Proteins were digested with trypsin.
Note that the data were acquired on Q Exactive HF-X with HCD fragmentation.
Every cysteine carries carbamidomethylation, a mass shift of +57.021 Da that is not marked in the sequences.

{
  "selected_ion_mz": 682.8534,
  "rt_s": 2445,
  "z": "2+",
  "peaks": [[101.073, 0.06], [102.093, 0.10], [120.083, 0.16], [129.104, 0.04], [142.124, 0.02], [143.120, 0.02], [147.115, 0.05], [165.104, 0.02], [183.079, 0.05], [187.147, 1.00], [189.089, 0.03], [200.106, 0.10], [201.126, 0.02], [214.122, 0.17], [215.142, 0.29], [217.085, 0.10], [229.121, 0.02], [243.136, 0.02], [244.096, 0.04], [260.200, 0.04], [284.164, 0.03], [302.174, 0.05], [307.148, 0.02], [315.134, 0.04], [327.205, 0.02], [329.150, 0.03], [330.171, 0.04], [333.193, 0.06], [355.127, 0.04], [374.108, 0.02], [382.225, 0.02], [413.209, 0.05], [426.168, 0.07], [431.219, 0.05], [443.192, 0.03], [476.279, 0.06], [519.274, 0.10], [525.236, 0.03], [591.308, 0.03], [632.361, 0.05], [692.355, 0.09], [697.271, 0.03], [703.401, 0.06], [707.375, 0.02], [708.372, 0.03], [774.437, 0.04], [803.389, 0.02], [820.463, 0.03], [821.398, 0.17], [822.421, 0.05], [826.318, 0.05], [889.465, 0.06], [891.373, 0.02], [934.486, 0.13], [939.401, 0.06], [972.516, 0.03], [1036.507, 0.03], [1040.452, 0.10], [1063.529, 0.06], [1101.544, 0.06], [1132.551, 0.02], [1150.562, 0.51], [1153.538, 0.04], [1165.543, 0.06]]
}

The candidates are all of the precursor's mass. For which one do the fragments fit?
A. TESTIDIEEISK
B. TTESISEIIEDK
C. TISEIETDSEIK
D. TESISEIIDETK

TISEIETDSEIK (C). Match counts for b and y ions: 2 for A, 1 for B, 12 for C and 3 for D.

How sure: near certain
Matched peaks:
- y1-H2O, 129.104
- y1, 147.115
- a2, 187.147
- internal-SE-CO, 189.089
- internal-IS, 201.126
- b2, 215.142
- internal-SE, 217.085
- internal-EI, 243.136
- y2, 260.200
- b3-H2O, 284.164
- b3, 302.174
- internal-ISE, 330.171
- b4-H2O, 413.209
- b4, 431.219
- y4, 476.279
- y5, 591.308
- y6, 692.355
- y7-H2O, 803.389
- y7, 821.398
- y8, 934.486
- y9, 1063.529
- y10-H2O, 1132.551
- y10, 1150.562
Likely co-fragmented peptide: VNITLECTECK [z=2] - b2 214.122, y2 307.148, b3 327.205, y5 697.271, y6 826.318, y7 939.401, y8 1040.452, y9 1153.538